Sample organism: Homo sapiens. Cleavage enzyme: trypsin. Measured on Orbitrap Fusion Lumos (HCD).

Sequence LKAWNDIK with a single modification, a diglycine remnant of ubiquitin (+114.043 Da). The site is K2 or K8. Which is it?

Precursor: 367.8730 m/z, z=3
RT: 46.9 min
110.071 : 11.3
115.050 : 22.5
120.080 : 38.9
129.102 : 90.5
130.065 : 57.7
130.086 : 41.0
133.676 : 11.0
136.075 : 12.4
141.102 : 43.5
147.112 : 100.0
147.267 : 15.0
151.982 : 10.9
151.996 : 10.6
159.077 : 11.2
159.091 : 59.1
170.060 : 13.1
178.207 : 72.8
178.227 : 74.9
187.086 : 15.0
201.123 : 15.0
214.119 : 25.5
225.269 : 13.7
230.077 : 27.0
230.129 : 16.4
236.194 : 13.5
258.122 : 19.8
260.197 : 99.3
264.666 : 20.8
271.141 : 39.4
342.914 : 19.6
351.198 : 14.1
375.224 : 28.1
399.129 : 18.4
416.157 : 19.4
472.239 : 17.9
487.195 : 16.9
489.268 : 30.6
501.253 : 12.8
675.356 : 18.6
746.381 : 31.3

It is K2, and not K8, that fits y1 at 147.112, y2 at 260.197 and y6 at 746.381. The peptide is LK(+114.04)AWNDIK; the site is K2.

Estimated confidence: near certain
Assignments:
- y1, 147.112
- y2, 260.197
- y1-H2O, 129.102
- imm. W, 159.091
- y1-NH3, 130.086
- y6, 746.381
- y4, 489.268
- y3, 375.224
- int. WND, 416.157
- y5, 675.356
- y4-NH3, 472.239
- int. AWND, 487.195